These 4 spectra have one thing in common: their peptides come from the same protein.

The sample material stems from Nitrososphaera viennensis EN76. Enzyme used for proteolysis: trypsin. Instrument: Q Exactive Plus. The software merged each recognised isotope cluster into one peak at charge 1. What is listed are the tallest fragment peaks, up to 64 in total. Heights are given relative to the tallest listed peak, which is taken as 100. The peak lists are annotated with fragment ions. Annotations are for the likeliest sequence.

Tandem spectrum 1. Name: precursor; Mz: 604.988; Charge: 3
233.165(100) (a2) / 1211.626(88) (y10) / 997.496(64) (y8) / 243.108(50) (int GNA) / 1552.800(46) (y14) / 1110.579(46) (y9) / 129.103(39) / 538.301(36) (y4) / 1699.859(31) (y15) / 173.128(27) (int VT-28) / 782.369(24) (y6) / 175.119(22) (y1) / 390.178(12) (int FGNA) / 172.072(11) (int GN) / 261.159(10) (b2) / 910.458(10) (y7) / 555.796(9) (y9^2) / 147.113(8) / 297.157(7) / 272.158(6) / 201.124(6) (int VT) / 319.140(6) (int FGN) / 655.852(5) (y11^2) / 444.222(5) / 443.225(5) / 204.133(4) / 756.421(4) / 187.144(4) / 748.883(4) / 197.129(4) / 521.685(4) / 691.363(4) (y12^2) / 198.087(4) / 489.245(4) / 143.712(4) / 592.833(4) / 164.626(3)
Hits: {"IFGNAVTLSKEDSYLR": "99%"}

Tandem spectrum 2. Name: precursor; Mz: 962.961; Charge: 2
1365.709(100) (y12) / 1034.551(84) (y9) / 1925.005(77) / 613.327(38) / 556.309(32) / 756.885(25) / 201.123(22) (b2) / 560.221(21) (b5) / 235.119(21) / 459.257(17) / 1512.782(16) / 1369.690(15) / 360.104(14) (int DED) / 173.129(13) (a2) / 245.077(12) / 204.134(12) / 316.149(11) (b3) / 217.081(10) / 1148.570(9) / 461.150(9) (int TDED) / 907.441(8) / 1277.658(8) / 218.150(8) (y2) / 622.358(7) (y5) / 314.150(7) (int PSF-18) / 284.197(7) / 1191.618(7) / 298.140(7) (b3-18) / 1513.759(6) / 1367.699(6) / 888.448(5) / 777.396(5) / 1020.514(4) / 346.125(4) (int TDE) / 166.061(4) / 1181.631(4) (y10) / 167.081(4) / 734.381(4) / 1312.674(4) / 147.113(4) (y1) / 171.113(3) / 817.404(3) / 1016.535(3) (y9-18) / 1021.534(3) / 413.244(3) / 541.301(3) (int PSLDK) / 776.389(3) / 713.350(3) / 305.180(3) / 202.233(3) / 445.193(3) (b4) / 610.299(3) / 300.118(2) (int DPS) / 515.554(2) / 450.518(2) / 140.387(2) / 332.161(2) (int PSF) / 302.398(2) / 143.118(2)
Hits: {"VTDEDPSFPSLDKFEAK": "99%"}

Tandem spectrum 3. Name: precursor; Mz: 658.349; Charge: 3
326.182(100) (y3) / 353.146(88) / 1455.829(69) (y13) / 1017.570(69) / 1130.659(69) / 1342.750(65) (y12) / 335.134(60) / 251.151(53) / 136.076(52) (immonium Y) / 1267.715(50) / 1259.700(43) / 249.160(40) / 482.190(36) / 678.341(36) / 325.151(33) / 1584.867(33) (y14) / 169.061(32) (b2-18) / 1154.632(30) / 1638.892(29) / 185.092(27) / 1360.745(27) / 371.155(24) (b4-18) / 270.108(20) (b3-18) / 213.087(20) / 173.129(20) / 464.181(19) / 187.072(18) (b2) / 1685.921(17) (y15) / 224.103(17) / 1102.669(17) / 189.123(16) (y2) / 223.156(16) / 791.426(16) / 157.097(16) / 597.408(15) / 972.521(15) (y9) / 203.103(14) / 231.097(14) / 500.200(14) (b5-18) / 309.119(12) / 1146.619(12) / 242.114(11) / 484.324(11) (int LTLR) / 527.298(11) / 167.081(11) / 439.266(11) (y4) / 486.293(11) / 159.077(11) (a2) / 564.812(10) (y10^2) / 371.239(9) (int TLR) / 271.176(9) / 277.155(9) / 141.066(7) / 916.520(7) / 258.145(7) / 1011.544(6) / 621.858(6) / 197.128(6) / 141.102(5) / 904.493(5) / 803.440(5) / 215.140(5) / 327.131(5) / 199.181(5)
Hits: {"EGTTELTLRPYSSVIHLG": "99%"}

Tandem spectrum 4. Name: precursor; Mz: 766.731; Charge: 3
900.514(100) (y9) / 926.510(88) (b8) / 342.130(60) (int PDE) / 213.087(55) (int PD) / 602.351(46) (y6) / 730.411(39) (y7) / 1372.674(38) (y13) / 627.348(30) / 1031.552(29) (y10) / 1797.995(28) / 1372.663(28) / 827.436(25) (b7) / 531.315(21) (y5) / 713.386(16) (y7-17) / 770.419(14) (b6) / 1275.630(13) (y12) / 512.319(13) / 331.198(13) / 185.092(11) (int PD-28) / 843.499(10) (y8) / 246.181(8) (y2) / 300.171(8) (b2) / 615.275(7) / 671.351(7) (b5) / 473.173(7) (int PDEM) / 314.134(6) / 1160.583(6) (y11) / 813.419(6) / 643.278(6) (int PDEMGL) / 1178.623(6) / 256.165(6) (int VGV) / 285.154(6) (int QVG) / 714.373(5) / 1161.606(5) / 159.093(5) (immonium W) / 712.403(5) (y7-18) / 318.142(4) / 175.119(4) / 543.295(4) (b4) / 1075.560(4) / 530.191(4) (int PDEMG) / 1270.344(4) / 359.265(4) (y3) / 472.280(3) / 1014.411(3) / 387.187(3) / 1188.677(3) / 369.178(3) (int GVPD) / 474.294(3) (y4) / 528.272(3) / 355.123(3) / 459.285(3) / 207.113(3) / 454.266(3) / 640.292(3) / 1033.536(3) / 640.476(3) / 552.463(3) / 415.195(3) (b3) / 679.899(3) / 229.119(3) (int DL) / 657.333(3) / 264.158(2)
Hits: {"LWDKQVGVPDEMGLQAGDLVK": "99%"}

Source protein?
RPA-like protein (NVIE_024700, A0A060HJJ6).

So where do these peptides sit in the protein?
LWDKQVGVPDEMGLQAGDLVK (119-139), IFGNAVTLSKEDSYLR (349-364), VTDEDPSFPSLDKFEAK (365-381), EGTTELTLRPYSSVIHLG (464-481).

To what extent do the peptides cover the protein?
The peptides cover 72 of the 481 residues, i.e. 15%.